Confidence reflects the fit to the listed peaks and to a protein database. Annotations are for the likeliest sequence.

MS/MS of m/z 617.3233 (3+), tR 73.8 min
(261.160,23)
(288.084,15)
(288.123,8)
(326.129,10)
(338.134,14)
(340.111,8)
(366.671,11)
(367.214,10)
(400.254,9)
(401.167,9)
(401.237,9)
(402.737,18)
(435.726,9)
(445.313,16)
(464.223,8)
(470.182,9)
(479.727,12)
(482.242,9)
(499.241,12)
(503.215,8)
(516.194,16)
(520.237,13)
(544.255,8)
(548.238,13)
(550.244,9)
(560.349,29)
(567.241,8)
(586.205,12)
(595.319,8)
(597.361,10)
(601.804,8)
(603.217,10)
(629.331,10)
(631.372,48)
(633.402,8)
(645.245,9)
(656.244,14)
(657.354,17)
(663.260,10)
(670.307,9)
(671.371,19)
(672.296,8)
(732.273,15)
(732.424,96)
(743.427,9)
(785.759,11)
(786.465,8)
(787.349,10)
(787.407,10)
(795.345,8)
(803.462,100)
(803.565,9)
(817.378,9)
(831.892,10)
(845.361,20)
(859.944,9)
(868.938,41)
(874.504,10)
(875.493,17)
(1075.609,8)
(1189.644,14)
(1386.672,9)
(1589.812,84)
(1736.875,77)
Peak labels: b2 261.160; int GDD 288.084; int GDDL 401.167; y4 445.313; a5 520.237; b5 548.238; y5 560.349; y12++ 595.319; y6 631.372; y7 732.424; y8 803.462; b8-H2O 845.361; y17-H2O++ 859.944; y17++ 868.938; y9 874.504; y12 1189.644; y16 1589.812; y17 1736.875
Proposed peptide: IFGDDLDSLAATADKLGK, probability 99%
PTMs: none
Calculated mass: 1848.9469 Da
Precursor mass error: +0.6 ppm
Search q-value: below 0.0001
Source protein: Cobalt-zinc-cadmium resistance protein CzcA (SAMN05444388_1253, A0A1M6Y2J2)

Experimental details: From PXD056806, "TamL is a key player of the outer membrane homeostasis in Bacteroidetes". The sample was prepared from Flavobacterium johnsoniae. Experimental condition: medium: CYE medium. The proteins underwent trypsin digestion. Instrument used: timsTOF Pro.